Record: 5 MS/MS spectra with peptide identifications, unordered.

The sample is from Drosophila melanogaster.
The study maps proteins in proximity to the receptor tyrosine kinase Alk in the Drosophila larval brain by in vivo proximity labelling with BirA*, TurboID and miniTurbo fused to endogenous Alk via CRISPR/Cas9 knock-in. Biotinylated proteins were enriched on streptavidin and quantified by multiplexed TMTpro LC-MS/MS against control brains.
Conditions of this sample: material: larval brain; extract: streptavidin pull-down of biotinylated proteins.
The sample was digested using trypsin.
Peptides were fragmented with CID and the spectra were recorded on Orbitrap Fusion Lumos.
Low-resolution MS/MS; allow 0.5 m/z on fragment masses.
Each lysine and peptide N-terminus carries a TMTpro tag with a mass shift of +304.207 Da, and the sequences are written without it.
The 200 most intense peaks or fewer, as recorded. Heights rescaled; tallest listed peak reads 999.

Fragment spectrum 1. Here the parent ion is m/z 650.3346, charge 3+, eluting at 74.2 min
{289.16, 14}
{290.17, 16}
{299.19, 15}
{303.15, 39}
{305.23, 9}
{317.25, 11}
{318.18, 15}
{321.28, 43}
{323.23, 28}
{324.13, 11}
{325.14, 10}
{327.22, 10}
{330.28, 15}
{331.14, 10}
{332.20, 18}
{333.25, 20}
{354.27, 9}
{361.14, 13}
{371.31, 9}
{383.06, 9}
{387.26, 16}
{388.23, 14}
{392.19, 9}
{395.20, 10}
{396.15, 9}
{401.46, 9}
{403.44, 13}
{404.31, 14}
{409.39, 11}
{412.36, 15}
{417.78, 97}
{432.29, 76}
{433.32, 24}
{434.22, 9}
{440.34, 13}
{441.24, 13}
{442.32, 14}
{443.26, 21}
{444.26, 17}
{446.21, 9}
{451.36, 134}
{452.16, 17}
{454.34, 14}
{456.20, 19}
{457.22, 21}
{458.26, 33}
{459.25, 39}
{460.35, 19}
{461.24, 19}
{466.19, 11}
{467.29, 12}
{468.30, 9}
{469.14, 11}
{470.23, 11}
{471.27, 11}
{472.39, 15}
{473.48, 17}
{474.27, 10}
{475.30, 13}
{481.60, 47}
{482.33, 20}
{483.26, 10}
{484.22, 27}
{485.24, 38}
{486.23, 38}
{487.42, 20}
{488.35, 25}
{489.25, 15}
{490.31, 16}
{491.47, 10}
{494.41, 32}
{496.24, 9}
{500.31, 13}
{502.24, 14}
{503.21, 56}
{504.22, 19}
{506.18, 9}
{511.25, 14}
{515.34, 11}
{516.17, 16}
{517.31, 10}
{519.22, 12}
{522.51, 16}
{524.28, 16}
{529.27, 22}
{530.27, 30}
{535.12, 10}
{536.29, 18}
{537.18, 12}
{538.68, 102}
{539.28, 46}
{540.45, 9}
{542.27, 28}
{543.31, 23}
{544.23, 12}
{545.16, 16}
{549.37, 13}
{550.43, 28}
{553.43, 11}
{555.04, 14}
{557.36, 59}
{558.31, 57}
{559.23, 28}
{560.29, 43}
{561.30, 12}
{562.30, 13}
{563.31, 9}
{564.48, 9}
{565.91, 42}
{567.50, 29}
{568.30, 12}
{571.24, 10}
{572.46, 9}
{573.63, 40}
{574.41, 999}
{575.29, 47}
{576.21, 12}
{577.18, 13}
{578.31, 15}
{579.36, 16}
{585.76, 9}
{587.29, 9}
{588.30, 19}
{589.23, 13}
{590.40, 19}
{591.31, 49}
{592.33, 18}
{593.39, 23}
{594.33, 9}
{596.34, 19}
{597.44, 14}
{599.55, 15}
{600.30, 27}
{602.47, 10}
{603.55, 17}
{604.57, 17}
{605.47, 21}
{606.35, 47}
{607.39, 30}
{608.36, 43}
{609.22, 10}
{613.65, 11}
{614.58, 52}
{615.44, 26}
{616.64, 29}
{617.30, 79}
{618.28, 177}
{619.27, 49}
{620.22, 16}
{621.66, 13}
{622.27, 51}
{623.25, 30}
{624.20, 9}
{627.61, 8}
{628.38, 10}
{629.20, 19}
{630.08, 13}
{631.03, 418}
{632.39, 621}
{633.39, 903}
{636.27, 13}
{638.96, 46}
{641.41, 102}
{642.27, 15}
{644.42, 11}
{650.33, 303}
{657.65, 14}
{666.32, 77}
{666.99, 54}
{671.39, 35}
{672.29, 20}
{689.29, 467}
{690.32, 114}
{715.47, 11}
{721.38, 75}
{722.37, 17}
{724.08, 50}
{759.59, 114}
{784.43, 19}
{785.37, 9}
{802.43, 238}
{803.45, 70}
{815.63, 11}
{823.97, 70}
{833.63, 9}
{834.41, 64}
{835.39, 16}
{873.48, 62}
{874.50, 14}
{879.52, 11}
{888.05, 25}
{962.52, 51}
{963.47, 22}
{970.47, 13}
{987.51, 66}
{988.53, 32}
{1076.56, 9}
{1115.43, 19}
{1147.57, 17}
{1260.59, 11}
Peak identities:
303.15 → y2+ +QR
432.29 → y3+ +E
503.21 → y4+ +A
618.28 → y5+ +D
689.29 → y6+ +A
802.43 → y7+ +I
873.48 → y8+ +A
987.51 → y9+ +N
494.41 → y9++
721.38 → b4+
834.41 → b5+ +L
417.78 → b5++
962.52 → b6+ +Q
538.68 → b7++ +N
574.41 → b8++ +A
631.03 → b9++ +I
759.59 → b12++ +ADA
823.97 → b13++ +E
600.30 → y5-H2O+
504.22 → y4+ M+1
619.27 → y5+ M+1
690.32 → y6+ M+1
722.37 → b4+ M+1
803.45 → y7+ M+1
835.39 → b5+ M+1
874.50 → y8+ M+1
963.47 → b6+ M+1
988.53 → y9+ M+1
Proposed peptides:
1) QCANLQNAIADAEQR, probability 99%
Monoisotopic mass: 1947.9757 Da; Precursor error: +3.2 ppm

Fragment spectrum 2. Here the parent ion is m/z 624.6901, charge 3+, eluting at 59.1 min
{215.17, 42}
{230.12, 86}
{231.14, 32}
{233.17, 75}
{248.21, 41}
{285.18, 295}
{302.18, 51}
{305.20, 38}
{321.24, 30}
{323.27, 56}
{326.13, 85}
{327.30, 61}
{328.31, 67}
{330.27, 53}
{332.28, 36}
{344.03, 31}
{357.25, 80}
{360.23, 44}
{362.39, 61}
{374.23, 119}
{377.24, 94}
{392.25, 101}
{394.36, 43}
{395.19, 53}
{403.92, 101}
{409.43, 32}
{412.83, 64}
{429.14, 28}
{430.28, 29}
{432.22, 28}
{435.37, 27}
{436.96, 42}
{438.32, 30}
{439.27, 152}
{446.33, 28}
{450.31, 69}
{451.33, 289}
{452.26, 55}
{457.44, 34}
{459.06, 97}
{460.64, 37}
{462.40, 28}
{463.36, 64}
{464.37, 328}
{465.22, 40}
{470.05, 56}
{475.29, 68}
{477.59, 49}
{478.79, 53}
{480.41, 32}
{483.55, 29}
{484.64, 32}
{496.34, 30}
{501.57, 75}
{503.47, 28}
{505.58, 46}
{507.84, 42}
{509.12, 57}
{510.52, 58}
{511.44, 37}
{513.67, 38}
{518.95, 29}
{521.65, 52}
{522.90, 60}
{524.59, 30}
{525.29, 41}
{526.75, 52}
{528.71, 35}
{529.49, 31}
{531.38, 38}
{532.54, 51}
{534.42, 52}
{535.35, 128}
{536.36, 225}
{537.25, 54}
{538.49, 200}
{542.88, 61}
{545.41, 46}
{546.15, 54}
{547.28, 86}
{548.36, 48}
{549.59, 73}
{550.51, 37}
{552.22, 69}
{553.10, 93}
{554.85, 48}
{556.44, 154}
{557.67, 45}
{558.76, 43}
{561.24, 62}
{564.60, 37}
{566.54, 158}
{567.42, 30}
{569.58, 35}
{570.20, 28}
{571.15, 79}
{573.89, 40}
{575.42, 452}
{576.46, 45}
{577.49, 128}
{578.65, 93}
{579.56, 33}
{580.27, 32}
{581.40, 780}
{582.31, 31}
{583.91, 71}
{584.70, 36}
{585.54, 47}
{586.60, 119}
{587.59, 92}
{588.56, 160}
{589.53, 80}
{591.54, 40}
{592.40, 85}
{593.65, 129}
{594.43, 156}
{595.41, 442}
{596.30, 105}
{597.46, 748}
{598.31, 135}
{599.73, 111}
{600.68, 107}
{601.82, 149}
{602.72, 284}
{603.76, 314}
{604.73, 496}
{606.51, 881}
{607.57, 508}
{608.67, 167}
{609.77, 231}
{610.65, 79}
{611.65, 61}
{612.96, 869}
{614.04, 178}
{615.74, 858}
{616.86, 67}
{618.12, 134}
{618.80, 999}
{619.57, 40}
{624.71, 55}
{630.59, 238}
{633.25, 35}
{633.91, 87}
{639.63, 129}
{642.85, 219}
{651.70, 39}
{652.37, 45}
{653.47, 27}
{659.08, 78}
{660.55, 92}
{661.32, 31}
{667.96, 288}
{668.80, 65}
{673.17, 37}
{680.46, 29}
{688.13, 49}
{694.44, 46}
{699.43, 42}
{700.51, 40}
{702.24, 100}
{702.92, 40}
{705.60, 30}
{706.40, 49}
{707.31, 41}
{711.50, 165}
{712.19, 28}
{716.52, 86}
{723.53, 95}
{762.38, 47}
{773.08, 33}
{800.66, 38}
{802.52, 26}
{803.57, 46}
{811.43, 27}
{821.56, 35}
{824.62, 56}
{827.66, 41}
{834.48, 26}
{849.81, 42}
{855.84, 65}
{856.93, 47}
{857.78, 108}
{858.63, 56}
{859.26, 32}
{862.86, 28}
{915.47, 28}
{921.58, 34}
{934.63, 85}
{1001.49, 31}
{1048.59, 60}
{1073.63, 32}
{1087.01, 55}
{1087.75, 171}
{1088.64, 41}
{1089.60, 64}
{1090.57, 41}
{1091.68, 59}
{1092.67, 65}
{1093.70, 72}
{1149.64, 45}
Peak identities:
451.33 → y1+ +K
538.49 → y2+ +S
595.41 → y3+ +G
723.53 → y4+ +Q
535.35 → y7++ +MNT
642.85 → y9++ +QS
588.56 → b3+ +AVL
716.52 → b4+ +Q
803.57 → b5+ +S
934.63 → b6+ +M
1048.59 → b7+ +N
1149.64 → b8+ +T
575.42 → b8++
639.63 → b9++ +Q
667.96 → b10++ +G
711.50 → b11++ +S
577.49 → y3-H2O+
566.54 → b8-H2O++
630.59 → b9-H2O++
618.80 → precursor-H2O+++
452.26 → y1+ M+1
589.53 → b3+ M+1
596.30 → y3+ M+1
Proposed peptides:
1) AVLQSMNTQGSK, probability 99%
Monoisotopic mass: 1871.0432 Da; Precursor error: +2.8 ppm

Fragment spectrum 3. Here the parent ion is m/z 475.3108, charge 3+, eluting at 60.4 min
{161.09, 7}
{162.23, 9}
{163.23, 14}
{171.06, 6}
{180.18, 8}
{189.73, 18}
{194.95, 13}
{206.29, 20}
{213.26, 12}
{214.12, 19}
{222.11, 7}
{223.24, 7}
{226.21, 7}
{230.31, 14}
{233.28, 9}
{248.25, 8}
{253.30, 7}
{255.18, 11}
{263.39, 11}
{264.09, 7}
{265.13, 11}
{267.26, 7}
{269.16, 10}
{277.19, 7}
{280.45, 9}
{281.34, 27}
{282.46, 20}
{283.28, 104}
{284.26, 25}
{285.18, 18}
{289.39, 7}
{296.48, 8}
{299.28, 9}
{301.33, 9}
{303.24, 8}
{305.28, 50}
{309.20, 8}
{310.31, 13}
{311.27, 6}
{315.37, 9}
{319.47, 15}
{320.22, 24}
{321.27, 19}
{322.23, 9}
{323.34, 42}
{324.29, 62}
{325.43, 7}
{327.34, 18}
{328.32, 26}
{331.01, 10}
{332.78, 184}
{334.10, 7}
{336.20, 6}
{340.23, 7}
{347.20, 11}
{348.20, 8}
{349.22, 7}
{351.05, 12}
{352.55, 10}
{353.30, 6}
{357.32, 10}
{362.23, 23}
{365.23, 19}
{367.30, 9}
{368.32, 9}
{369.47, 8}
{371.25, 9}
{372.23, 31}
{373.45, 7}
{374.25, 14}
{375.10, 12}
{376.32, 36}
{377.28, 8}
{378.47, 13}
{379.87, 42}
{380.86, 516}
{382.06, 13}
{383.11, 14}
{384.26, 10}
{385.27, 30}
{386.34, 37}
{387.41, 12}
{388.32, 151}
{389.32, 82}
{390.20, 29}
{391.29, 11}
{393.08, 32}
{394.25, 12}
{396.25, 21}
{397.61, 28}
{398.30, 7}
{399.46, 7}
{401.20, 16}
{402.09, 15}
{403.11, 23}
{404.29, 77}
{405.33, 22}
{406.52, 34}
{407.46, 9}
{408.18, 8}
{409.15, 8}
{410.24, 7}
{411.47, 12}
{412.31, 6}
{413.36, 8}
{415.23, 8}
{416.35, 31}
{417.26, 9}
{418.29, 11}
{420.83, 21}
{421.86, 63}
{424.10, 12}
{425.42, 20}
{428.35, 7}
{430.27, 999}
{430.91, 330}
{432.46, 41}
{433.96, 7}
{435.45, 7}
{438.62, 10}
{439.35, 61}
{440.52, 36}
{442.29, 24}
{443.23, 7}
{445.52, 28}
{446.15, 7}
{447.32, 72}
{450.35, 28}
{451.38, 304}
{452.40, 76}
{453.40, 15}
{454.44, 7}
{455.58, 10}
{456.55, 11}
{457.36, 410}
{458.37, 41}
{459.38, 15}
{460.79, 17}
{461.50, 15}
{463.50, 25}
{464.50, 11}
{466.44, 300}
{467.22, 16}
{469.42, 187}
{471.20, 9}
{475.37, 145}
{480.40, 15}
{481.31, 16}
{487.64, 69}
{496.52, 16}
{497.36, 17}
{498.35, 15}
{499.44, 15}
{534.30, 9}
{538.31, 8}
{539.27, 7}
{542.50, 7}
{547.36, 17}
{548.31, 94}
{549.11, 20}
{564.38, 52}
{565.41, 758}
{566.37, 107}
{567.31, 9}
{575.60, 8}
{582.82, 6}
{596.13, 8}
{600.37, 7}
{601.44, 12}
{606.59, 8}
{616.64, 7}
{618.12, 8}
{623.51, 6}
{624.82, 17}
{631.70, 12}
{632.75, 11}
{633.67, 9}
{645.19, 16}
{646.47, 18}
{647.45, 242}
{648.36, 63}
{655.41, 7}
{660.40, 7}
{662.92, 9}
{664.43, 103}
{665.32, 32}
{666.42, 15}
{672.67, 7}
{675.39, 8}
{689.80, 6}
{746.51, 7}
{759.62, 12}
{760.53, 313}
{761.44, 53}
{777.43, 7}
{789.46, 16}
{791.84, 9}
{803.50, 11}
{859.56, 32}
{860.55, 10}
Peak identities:
451.38 → y1+ +K
565.41 → y2+ +N
283.28 → y2++
664.43 → y3+ +V
332.78 → y3++
647.45 → b4+
760.53 → b5+ +L
380.86 → b5++
859.56 → b6+ +V
430.27 → b6++
548.31 → y2-NH3+
469.42 → precursor-H2O+++
452.40 → y1+ M+1
549.11 → y2-NH3+ M+1
566.37 → y2+ M+1
648.36 → b4+ M+1
665.32 → y3+ M+1
761.44 → b5+ M+1
860.55 → b6+ M+1
Proposed peptides:
1) TAGILVNK, probability 98%
Monoisotopic mass: 1422.9055 Da; Precursor error: +3.5 ppm

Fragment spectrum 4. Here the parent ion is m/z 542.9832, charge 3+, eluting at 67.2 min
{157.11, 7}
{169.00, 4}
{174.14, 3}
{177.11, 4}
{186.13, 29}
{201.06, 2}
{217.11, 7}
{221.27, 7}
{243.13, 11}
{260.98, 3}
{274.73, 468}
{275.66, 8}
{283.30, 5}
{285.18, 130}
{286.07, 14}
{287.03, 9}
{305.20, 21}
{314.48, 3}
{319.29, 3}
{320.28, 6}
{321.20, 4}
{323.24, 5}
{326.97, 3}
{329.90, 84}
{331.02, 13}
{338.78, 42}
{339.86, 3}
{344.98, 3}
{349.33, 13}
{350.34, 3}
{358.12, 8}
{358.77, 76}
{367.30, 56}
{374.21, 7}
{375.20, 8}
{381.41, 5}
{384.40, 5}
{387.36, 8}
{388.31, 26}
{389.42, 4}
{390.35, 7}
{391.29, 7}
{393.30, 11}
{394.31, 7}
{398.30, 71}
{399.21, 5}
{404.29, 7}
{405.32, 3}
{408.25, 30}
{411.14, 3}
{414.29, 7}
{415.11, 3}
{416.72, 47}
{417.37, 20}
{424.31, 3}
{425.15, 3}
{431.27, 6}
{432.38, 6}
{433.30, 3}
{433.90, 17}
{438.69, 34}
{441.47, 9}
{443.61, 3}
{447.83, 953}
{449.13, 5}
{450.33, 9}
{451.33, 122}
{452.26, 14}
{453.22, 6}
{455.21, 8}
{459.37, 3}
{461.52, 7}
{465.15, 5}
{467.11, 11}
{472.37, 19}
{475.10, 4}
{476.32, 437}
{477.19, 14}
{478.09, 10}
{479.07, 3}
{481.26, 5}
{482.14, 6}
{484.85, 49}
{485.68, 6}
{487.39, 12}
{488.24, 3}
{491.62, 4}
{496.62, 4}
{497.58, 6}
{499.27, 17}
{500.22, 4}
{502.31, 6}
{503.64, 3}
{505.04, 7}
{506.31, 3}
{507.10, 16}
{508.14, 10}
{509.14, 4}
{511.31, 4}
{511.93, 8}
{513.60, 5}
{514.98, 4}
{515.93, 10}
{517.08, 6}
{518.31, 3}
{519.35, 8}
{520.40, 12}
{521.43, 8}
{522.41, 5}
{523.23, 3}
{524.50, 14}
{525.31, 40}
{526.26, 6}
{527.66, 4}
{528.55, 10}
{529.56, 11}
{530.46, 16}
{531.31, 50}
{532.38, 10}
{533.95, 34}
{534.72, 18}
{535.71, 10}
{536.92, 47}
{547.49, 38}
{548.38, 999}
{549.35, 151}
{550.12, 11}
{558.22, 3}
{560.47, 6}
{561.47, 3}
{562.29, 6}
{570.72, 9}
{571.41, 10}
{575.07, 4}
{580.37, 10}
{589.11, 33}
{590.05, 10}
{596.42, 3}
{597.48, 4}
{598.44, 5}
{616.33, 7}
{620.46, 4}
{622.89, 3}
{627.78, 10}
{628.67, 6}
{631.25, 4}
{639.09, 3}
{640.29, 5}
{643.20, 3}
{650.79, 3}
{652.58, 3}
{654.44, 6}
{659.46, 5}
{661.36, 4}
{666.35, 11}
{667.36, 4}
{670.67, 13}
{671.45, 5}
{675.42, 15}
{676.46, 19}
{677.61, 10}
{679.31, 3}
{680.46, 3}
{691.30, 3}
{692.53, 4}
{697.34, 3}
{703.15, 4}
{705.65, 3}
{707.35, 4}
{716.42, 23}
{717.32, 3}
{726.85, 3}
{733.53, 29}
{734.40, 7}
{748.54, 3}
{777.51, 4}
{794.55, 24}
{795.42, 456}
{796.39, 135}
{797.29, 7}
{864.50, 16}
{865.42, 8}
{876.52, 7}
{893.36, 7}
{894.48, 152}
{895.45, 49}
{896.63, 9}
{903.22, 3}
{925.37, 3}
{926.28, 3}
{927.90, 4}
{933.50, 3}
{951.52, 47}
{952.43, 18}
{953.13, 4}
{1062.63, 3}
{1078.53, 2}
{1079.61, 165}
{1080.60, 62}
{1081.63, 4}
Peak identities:
451.33 → y1+ +K
548.38 → y2+ +P
274.73 → y2++
338.78 → y3++ +Q
733.53 → y4+ +G
367.30 → y4++
416.72 → y5++ +V
795.42 → b4+
398.30 → b4++
894.48 → b5+ +V
447.83 → b5++
951.52 → b6+ +G
476.32 → b6++
1079.61 → b7+ +Q
329.90 → y3-H2O++
716.42 → y4-NH3+
438.69 → b5-H2O++
452.26 → y1+ M+1
549.35 → y2+ M+1
717.32 → y4-NH3+ M+1
734.40 → y4+ M+1
796.39 → b4+ M+1
895.45 → b5+ M+1
952.43 → b6+ M+1
1080.60 → b7+ M+1
Proposed peptides:
1) VDFEVGQPK, probability 99%
Monoisotopic mass: 1625.9274 Da; Precursor error: +0.2 ppm

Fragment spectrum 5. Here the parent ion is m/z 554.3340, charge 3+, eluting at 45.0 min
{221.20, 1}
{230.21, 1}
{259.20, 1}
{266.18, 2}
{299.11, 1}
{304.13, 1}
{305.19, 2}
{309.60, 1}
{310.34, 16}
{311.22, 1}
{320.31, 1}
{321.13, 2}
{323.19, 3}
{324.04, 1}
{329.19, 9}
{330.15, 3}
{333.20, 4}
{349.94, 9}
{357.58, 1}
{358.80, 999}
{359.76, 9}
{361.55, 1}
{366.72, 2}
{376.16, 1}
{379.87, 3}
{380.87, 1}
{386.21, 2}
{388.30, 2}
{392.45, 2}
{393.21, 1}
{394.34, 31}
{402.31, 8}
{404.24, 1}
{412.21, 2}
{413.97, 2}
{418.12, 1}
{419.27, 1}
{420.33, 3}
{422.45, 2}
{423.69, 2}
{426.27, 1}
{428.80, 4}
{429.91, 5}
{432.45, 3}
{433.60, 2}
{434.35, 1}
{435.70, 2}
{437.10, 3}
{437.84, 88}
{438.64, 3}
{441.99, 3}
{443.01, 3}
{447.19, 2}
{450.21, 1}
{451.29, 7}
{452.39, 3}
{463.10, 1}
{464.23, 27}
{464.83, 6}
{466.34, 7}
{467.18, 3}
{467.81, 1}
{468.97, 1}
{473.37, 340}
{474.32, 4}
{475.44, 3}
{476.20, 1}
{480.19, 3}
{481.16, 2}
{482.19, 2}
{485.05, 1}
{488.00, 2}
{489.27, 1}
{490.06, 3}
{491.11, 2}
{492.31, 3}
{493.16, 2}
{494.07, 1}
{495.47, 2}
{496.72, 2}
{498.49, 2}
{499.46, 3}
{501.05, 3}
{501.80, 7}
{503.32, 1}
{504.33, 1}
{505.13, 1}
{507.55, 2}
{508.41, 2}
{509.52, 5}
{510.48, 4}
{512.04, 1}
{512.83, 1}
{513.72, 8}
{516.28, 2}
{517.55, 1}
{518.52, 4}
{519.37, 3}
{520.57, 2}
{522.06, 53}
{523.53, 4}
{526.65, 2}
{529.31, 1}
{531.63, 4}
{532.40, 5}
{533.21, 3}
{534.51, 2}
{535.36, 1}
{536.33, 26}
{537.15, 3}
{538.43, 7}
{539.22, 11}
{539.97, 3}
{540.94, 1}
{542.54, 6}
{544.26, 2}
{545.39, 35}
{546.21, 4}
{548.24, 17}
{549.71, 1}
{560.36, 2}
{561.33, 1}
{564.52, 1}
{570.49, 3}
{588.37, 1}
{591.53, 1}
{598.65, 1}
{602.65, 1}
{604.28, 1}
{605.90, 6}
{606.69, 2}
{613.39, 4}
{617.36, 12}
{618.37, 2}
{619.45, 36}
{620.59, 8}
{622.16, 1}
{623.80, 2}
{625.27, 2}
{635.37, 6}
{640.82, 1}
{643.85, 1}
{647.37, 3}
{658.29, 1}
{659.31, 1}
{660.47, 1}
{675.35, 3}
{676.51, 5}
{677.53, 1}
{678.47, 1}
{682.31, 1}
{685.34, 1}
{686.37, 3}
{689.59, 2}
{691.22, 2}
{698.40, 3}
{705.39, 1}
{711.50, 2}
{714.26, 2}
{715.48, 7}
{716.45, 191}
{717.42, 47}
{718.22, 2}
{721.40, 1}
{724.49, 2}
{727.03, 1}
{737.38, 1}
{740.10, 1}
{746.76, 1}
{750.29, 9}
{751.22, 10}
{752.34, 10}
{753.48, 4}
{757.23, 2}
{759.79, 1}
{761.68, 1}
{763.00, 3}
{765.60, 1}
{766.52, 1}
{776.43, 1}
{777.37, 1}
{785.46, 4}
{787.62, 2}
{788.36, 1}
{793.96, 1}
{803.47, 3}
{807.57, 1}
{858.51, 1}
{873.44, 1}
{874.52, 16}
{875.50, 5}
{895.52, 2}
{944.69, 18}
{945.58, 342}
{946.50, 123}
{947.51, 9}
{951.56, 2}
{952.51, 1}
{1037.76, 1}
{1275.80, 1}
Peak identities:
619.45 → y3+ +PAK
716.45 → y4+ +P
358.80 → y4++
394.34 → y5++ +A
437.84 → b7++
945.58 → b8+ +A
473.37 → b8++
522.06 → b9++ +P
464.23 → b8-H2O++
620.59 → y3+ M+1
717.42 → y4+ M+1
946.50 → b8+ M+1
Proposed peptides:
1) AASTPAAAPPAK, probability 90%
Monoisotopic mass: 1659.9805 Da; Precursor error: -0.2 ppm